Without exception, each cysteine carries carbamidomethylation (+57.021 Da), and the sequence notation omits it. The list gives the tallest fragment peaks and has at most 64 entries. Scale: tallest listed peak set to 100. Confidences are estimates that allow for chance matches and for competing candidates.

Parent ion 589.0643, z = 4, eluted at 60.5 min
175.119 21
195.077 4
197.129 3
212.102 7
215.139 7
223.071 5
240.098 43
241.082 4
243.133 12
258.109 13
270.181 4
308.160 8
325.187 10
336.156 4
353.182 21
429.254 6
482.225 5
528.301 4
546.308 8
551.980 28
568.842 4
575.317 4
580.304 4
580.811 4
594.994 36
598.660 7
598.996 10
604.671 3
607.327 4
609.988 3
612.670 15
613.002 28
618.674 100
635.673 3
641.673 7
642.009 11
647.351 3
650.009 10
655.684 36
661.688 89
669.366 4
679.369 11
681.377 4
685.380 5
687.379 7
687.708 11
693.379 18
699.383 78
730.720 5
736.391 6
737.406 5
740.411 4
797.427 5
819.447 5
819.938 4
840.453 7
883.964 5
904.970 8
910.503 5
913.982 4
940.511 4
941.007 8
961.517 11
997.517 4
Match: EQLEAEAQALRQELERQRR
Posterior probability: 90%
Calculated mass: 2352.2258 Da
Explained intensity: 57%
Bonds covered: 8 of 18
Species: Homo sapiens
Observed mass: 2352.228 Da
Assigned peaks: 175.119 [y1]; 215.139 [int. LE-CO]; 240.098 [b2-H2O]; 241.082 [b2-NH3]; 243.133 [int. LE]; 258.109 [b2]; 353.182 [b3-H2O]; 429.254 [y6^2]; 482.225 [b4-H2O]; 528.301 [y12^3]; 551.980 [y13^3]; 594.994 [y14^3]; 618.674 [y15^3]; 661.688 [y16^3]; 699.383 [y17^3]

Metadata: The specimen is from Homo sapiens. Digest: trypsin. Fragmented using HCD.